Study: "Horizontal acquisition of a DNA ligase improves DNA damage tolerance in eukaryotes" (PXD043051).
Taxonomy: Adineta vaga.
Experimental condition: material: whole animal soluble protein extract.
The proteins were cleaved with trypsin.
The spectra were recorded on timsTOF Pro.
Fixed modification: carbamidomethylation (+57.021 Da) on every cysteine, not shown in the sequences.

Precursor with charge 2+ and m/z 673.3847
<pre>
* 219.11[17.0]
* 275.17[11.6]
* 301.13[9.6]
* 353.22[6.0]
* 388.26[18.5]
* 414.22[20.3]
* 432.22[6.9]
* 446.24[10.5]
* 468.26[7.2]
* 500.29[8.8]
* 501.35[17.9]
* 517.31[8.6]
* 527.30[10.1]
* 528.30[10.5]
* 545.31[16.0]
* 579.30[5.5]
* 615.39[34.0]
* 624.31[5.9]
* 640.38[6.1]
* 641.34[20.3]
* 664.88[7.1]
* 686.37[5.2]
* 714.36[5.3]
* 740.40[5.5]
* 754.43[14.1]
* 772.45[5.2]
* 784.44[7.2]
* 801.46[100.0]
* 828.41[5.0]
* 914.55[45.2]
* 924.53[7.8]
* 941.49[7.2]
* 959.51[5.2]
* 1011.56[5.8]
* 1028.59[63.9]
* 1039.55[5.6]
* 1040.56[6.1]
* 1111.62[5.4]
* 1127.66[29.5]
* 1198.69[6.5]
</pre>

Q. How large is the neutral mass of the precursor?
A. Take the m/z, subtract 1.00728, multiply what remains by 2, and you get 1344.755 Da.

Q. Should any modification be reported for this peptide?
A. No, nothing to report.

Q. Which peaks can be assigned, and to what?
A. [(275.17, "y2"), (388.26, "y3"), (501.35, "y4"), (615.39, "y5"), (801.46, "y6"), (914.55, "y7"), (1028.59, "y8"), (1127.66, "y9"), (1198.69, "y10"), (219.11, "b2"), (432.22, "b4"), (545.31, "b5"), (784.44, "y6-NH3"), (1011.56, "y8-NH3"), (414.22, "b4-H2O"), (527.30, "b5-H2O"), (714.36, "b6-NH3"), (828.41, "b7-NH3"), (941.49, "b8-NH3"), (517.31, "a5"), (664.88, "precursor-NH3^2"), (301.13, "int(WN)")]

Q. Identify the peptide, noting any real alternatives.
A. FAVNLWNLIQK [very high, 99%]

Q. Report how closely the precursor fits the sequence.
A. The error is -0.4 ppm, given a calculated m/z of 673.3850.